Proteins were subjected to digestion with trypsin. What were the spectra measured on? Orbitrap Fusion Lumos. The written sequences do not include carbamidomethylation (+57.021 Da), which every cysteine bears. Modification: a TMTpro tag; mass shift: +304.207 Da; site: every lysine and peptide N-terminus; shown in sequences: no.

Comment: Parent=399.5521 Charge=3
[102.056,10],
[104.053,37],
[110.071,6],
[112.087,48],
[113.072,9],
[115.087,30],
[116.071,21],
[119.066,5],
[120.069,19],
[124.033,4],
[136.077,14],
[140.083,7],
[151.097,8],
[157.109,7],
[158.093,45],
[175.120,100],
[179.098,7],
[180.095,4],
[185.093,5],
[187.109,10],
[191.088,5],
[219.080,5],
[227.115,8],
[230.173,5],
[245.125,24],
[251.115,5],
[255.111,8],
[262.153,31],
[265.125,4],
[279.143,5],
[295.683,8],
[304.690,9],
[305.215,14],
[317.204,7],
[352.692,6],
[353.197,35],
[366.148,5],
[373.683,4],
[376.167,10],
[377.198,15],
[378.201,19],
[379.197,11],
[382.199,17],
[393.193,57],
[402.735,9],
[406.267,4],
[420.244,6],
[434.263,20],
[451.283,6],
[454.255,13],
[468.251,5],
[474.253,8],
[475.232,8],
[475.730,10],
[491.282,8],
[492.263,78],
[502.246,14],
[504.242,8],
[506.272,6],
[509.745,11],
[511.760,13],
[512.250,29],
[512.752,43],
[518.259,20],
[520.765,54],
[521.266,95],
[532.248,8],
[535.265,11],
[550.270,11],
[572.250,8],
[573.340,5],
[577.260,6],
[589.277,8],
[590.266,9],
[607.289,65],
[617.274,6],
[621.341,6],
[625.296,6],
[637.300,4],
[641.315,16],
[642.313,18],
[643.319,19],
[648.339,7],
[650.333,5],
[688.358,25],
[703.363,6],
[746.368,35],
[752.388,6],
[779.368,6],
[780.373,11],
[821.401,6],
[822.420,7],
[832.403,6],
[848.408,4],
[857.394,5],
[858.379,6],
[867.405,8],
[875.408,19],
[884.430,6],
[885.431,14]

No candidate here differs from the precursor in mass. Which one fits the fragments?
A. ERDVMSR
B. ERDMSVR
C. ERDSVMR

ERDVMSR (A). The matched b and y ions number 12 for A, 8 for B and 8 for C.

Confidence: very strong, 99%
Annotated peaks: 175.120 y1 | 262.153 y2 | 393.193 y3 | 492.263 y4 | 607.289 y5 | 382.199 y6++ | 434.263 b1 | 295.683 b2++ | 353.197 b3++ | 402.735 b4++ | 468.251 b5++ | 511.760 b6++ | 157.109 y1-H2O | 158.093 y1-NH3 | 245.125 y2-NH3 | 376.167 y3-NH3 | 474.253 y4-H2O | 475.232 y4-NH3 | 589.277 y5-H2O | 590.266 y5-NH3 | 746.368 y6-NH3 | 373.683 y6-NH3++ | 573.340 b2-NH3 | 688.358 b3-NH3 | 406.267 a1 | 219.080 internal MS | 502.246 internal RDVM | 102.056 immonium E | 104.053 immonium M | 112.087 immonium R-NH3 | 305.215 tag ion